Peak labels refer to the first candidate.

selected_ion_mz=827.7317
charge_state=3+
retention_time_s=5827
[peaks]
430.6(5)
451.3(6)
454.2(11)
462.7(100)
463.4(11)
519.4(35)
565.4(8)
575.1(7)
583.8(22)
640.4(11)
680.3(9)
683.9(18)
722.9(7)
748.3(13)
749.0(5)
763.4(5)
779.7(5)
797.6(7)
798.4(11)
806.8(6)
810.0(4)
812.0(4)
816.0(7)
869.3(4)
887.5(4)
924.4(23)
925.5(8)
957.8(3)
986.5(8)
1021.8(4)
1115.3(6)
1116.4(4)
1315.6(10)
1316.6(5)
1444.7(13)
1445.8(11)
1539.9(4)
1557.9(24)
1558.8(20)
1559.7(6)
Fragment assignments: y1+ +K(+304.21) = 451.3; y2+ +N = 565.4; y3+ +D = 680.3; y5+ +PM(+15.99) = 924.4; y5++ = 462.7; y6++ +L = 519.4; y7++ +E = 583.8; y8++ +I = 640.4; y9++ +S = 683.9; y10++ +E = 748.3; y11++ +V = 798.4; y16++ = 1021.8; b8+ = 887.5; b9+ +V = 986.5; b10+ +E = 1115.3; b12+ +SI = 1315.6; b13+ +E = 1444.7; b13++ = 722.9; b14+ +L = 1557.9; b14++ = 779.7; b8-H2O+ = 869.3; b14-H2O+ = 1539.9; y5+ M+1 = 925.5; b10+ M+1 = 1116.4; b12+ M+1 = 1316.6; b13+ M+1 = 1445.8; b14+ M+1 = 1558.8
Candidate: EYFGGFGEVESIELPM(+15.99)DNK(+304.21)
Match confidence: 0.98
Mods: oxidation on M16 and a TMTpro tag on K19
Error: -0.4 ppm
Intensity explained: 83%
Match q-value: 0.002
Protein: Heterogeneous nuclear ribonucleoprotein D0 (Hnrnpd, Q60668)
Taxon: Mus musculus
Neutral mass: 2480.173 Da
Order taken from the database: E1-F3, G4-E8, P15-M16

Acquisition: The sample was sourced from Mus musculus. Proteins were cut into peptides with trypsin. Instrument and fragmentation method: Orbitrap Fusion Lumos, CID. MS2 resolution: low (0.5 m/z tolerance).